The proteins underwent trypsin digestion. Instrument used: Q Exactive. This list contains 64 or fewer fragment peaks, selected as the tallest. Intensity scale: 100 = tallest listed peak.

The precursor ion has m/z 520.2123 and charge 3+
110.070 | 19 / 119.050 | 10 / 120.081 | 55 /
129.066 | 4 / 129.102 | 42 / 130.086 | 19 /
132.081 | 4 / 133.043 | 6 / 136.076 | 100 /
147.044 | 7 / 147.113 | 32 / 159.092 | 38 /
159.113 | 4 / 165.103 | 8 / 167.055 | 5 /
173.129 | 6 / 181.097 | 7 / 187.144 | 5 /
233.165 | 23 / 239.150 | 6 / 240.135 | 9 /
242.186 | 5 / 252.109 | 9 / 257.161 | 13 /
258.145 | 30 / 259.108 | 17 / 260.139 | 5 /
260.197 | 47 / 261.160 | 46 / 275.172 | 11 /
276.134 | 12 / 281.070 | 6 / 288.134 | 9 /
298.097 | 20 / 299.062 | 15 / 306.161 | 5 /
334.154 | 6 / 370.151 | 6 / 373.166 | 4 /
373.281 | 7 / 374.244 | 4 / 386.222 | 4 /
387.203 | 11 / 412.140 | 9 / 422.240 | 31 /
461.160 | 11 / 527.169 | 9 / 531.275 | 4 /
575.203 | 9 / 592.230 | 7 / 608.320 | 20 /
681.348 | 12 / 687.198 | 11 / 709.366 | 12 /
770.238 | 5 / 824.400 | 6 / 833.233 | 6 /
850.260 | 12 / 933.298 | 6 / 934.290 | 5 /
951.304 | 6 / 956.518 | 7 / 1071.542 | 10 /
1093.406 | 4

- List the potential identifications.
    YC(cam)HNC(cam)DTWFQK: almost certain, 99%

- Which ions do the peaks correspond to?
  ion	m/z
Imm-Y	136.076
Imm-F	120.081
y1-H2O	129.102
Imm-W	159.092
y1	147.113
y3	422.240
y2-NH3	258.145
int(C(cam)H)	298.097
y4	608.320
Imm-H	110.070
y1-NH3	130.086
y2-H2O	257.161
b6	850.260
y5	709.366
int(FQ)	276.134
b3	461.160
y2	275.172
int(HN)	252.109
b4	575.203
int(C(cam)HN)	412.140
int(TW)	288.134
int(HNC(cam)D)	527.169
Imm-C(cam)	133.043
int(WF)	334.154
b7-H2O	933.298
b7	951.304
b6-NH3	833.233
y6	824.400
b7-NH3	934.290
int(WF-CO)	306.161
int(TW-CO)	260.139

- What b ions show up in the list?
  b3, b4, b6 and b7.

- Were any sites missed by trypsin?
  No, none.

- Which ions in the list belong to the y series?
  y1, y2, y3, y4, y5 and y6.